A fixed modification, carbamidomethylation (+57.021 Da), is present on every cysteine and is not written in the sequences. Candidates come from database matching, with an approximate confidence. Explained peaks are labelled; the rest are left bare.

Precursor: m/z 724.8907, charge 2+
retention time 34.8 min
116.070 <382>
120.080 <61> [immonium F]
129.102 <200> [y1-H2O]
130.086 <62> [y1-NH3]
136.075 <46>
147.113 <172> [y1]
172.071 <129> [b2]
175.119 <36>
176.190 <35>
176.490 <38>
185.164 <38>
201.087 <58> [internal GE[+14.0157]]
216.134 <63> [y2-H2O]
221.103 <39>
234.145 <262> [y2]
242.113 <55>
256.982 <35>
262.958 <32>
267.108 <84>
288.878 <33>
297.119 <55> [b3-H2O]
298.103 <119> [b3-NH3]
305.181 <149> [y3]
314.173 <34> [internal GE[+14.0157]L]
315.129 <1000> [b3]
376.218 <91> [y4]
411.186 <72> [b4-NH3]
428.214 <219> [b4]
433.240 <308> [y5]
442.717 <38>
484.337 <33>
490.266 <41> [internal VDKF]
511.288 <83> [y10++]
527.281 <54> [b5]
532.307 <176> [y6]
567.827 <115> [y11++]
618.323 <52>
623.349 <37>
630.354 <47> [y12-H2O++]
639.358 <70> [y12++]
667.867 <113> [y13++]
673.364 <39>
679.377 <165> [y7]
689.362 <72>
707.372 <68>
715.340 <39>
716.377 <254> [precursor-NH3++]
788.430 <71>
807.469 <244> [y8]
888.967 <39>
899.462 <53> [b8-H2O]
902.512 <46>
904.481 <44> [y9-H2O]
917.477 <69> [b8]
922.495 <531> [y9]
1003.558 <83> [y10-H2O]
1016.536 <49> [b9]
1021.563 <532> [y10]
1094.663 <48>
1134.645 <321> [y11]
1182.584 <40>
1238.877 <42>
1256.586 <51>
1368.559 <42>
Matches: {"NGE[+14.0157]LVDKFVGAASK": "strong"}
Monoisotopic mass: 1447.7671 Da
Explained intensity: 79%
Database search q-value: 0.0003
From protein: Thioredoxin (trxA, A0A0H5B082)
Organism: Prevotella intermedia
Measured neutral mass: 1447.767 Da
Stretches of unproven order: none

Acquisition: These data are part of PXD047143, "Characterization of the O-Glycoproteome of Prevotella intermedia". The sample derives from Prevotella intermedia ATCC 25611 = DSM 20706. Experimental condition: strain: ATCC 25611. Enzyme used for proteolysis: trypsin. Tandem mass spectra were obtained on Orbitrap Fusion Lumos.